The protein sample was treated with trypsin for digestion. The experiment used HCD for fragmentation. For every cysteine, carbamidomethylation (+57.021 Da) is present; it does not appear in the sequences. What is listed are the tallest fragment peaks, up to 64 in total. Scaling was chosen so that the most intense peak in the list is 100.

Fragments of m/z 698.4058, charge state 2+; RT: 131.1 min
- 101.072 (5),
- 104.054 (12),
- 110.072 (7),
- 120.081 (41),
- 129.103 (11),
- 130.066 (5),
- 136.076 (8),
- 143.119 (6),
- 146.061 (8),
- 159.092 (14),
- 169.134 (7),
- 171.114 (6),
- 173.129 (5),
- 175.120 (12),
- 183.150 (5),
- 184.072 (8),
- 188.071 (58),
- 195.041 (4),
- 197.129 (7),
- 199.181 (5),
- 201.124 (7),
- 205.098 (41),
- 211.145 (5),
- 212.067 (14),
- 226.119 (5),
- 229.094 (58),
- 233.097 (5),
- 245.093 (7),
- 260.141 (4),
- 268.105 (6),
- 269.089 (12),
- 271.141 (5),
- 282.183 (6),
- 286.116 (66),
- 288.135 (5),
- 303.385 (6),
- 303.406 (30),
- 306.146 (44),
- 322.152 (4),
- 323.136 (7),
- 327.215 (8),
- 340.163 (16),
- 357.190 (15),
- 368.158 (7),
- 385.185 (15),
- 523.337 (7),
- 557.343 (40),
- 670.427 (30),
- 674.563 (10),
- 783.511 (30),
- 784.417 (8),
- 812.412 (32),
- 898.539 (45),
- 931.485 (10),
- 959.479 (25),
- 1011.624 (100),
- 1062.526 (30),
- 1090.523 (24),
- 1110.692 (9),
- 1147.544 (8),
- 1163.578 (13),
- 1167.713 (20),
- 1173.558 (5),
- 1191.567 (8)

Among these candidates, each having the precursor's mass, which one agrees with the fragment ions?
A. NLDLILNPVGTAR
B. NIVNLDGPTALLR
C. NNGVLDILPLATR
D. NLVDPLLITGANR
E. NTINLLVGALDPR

C - NNGVLDILPLATR.

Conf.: very high
Peak assignments: y1 at 175.120; internal-LP-CO at 183.150; internal-LP at 211.145; b2-NH3 at 212.067; b2 at 229.094; b3-H2O at 268.105; b3-NH3 at 269.089; internal-NGV at 271.141; internal-PLA at 282.183; b3 at 286.116; a4 at 357.190; b4-NH3 at 368.158; b4 at 385.185; y5 at 557.343; y6 at 670.427; y7 at 783.511; y8 at 898.539; y9 at 1011.624; y10 at 1110.692; y11 at 1167.713